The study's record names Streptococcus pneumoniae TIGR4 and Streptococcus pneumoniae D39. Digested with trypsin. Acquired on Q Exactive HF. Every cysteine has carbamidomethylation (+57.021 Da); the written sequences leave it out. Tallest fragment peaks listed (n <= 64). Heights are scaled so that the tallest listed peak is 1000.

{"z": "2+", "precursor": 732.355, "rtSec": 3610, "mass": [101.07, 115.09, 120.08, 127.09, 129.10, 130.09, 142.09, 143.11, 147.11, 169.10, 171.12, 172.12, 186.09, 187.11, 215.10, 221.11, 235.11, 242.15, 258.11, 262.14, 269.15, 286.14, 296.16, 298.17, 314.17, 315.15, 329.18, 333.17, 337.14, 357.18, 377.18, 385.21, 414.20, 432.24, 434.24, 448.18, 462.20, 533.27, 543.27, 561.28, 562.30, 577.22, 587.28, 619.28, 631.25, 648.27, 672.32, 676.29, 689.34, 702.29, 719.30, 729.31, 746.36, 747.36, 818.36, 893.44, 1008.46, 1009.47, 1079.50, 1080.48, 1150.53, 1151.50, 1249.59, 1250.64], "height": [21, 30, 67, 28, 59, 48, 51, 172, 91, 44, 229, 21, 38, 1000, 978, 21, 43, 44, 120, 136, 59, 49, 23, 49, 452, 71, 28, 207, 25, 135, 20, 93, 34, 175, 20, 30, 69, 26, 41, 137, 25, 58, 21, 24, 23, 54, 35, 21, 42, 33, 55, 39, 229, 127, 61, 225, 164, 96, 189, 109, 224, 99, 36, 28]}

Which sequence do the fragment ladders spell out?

The precursor ion (m/z 732.355, charge 2+) has a neutral mass of 1462.695 Da.

For the y series, read from the C-terminus and start from water plus a proton (19.018):
y1 147.11: +128.09 = K
y2 262.14: +115.03 = D
y3 333.17: +71.03 = A
y4 432.24: +99.07 = V
y5 561.28: +129.04 = E
y6 689.34: +128.06 = Q
y7 746.36: +57.02 = G
y8 893.44: +147.08 = F
y9 1008.46: +115.02 = D
y10 1079.50: +71.04 = A
y11 1150.53: +71.03 = A
y12 1249.59: +99.06 = V
Spacing between the final y ion and MH+: 214.11 = a mass that would fit D + V, or L/I + T

Take a proton (1.007) as the start and read the b series from the N-terminus:
b2 215.10: +214.09 = a mass that would fit D + V
b3 314.17: +99.07 = V
b4 385.21: +71.04 = A

What the steps support is {214.09}VAADFGQEVADK; they leave the rest open.

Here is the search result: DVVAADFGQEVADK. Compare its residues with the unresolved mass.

214.09 = DV (calculated 214.095)
Total: 1462.694 Da calculated, 1462.695 Da from the precursor.

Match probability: 0.99
Ion assignments: 147.11 [y1], 262.14 [y2], 333.17 [y3], 432.24 [y4], 561.28 [y5], 689.34 [y6], 746.36 [y7], 893.44 [y8], 1008.46 [y9], 1079.50 [y10], 1150.53 [y11], 1249.59 [y12], 215.10 [b2], 314.17 [b3], 385.21 [b4], 129.10 [y1-18], 130.09 [y1-17], 672.32 [y6-17], 296.16 [b3-18], 187.11 [a2], 242.15 [VAA internal], 258.11 [QE internal], 357.18 [QEV internal], 448.18 [DFGQ internal], 462.20 [FGQE internal], 101.07 [Q immonium], 120.08 [F immonium]